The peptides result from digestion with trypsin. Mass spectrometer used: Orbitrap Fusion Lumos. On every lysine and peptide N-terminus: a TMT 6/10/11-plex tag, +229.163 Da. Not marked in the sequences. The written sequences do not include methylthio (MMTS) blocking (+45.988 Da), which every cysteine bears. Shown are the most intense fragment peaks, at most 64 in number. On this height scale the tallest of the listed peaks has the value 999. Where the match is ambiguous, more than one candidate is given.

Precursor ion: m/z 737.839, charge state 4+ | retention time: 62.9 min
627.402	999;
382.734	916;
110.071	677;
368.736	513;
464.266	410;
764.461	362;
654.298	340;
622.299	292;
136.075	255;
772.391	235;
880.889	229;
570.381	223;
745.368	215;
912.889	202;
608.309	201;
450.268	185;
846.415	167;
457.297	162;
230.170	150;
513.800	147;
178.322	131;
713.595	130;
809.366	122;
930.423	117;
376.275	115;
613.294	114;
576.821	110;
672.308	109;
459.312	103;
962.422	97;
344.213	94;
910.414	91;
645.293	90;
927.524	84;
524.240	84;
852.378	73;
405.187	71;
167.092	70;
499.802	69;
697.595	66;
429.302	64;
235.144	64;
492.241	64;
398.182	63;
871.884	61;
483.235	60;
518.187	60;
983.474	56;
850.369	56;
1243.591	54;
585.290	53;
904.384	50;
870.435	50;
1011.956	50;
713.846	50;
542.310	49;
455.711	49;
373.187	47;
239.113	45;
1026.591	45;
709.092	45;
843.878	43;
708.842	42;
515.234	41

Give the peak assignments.
y1 +K: 376.275
y3 +CM[+15.9949]: 672.308
y4 +H: 809.366
y4²⁺: 405.187
y5 +T: 910.414
y5²⁺: 455.711
y6²⁺ +H: 524.240
y8²⁺ +PY: 654.298
b1 +N: 344.213
b2 +I: 457.297
b3 +L: 570.381
b4 +G: 627.402
b5 +H: 764.461
b5²⁺: 382.734
b6 +Y: 927.524
b6²⁺: 464.266
b7 +V: 1026.591
b7²⁺: 513.800
b8²⁺ +G: 542.310
y2-CH4SO: 459.312
y3-CH4SO: 608.309
y4-CH4SO: 745.368
y4-CH4SO²⁺: 373.187
y5-CH4SO: 846.415
y6-CH4SO: 983.474
y6-CH4SO²⁺: 492.241
y6-H2O²⁺: 515.234
y8-CH4SO: 1243.591
y8-CH4SO²⁺: 622.299
y8-H2O²⁺: 645.293
y13-H3PO4²⁺: 912.889
y14-H3PO4²⁺: 962.422
b9-H3PO4²⁺: 576.821
b12-H3PO4²⁺: 772.391
a2: 429.302
int HT: 239.113
int PYH: 398.182
immonium H: 110.071
immonium Y: 136.075
tag ion: 230.170

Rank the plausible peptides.
NILGHYVGS[+79.9663]FEDPYHTHCM[+15.9949]K
Confidence: 0.99
Alternatives: none in contention

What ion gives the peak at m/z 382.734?
Peak at m/z 382.734, assigned b5²⁺: the first 5 residues (NILGH), charge 2+.

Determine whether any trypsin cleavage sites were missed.
No.

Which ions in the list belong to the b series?
b1, b2, b3, b4, b5, b6, b7 and b8.